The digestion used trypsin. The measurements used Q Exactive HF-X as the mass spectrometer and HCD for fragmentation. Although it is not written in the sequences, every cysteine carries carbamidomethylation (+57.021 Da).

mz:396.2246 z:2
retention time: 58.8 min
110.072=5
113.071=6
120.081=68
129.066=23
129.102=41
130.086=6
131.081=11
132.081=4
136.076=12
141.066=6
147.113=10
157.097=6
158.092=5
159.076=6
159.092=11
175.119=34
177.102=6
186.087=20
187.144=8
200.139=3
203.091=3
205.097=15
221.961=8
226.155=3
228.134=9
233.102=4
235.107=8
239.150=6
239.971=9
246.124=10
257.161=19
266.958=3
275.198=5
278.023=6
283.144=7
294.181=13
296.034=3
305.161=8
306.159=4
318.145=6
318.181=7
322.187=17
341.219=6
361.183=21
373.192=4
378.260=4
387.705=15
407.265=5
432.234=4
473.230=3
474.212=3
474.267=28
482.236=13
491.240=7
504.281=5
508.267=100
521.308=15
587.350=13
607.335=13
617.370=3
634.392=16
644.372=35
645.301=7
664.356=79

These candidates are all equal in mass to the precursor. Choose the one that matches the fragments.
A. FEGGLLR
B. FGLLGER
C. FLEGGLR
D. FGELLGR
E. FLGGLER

Choose B, FGLLGER.

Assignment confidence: 98%
Marked peaks:
immonium F 120.081
y_6 644.372
y_1 175.119
y_4 474.267
y_3 361.183
b_2 205.097
y_5++ 294.181
y_5 587.350
b_3 318.181
a_2 177.102
internal GLLG 341.219
y_1-NH3 158.092
Likely co-fragmented peptide: GAGVWFR, charge 2, m/z 396.71; its peaks: b_2 129.066, b_3 186.087, y_2 322.187, y_3 508.267, y_4 607.335, y_5 664.356